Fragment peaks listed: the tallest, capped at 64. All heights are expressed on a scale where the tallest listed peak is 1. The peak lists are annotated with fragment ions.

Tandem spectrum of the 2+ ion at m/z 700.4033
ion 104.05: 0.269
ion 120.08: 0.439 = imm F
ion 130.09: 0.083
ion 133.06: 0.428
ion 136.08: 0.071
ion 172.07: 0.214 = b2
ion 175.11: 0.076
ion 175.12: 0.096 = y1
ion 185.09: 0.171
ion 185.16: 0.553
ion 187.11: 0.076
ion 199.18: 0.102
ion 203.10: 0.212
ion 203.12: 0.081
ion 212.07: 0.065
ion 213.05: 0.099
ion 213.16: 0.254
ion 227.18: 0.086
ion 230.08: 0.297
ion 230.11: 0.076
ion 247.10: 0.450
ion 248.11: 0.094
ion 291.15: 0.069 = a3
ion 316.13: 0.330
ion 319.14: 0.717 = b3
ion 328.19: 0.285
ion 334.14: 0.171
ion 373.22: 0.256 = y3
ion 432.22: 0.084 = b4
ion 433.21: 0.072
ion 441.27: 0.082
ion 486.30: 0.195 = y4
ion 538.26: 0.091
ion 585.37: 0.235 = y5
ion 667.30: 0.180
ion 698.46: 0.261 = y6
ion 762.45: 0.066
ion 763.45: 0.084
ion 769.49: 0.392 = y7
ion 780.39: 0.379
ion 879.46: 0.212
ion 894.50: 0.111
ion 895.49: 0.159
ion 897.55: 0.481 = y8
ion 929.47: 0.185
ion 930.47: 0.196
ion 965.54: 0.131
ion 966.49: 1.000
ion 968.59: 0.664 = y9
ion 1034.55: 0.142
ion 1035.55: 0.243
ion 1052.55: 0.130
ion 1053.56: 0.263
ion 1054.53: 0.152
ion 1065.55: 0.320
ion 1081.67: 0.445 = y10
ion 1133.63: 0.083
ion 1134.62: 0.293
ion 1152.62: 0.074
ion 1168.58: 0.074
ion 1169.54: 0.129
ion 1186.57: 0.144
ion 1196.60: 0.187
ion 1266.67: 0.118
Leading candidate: NGFLAQAIVLPTR, almost certain, 99%
Monoisotopic mass: 1398.7983 Da; Bond coverage: 10 of 12; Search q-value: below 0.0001; Neutral mass: 1398.792 Da; Residues whose order the peaks leave open: N1-G2, P11-T12

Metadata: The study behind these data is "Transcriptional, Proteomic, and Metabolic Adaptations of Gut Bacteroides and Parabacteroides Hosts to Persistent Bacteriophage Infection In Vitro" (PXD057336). Digestion was done with trypsin. Instrument and fragmentation method: Orbitrap Exploris 480, HCD.